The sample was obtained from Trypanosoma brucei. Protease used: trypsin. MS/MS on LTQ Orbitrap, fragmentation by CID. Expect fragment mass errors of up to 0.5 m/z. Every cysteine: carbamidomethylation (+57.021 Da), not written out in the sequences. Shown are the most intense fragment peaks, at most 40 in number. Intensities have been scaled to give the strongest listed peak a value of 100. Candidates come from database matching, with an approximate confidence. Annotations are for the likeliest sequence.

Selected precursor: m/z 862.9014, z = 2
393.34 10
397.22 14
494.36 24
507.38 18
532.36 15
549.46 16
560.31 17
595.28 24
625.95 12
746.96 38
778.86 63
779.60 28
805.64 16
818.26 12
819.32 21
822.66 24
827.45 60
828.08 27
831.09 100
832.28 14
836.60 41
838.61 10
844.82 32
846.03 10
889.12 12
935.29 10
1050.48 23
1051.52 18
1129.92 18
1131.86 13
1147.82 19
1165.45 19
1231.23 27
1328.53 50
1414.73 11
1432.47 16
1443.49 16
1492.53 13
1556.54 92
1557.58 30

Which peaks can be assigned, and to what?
[(494.36, "y4"), (595.28, "y5 +T"), (836.60, "y7 +QL"), (935.29, "y8 +V"), (1050.48, "y9 +D"), (1165.45, "y10 +D"), (1328.53, "y11 +Y"), (1556.54, "y13 +PM"), (778.86, "y13 2+"), (827.45, "y14 2+ +P"), (397.22, "b4"), (560.31, "b5 +Y"), (889.12, "b8 +DDV"), (819.32, "y7-NH3"), (1414.73, "b13-NH3"), (532.36, "a5"), (818.26, "y7-H2O or y14-H2O 2+"), (1051.52, "y9 13C"), (1557.58, "y13 13C")]

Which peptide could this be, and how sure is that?
APPMYDDVQLTAEM[+15.9949]K - 99%

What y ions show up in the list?
y4, y5, y7, y8, y9, y10, y11, y13 and y14.

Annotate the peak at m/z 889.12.
That's b8 at m/z 889.12, in other words the first 8 residues (APPMYDDV), charge 1+.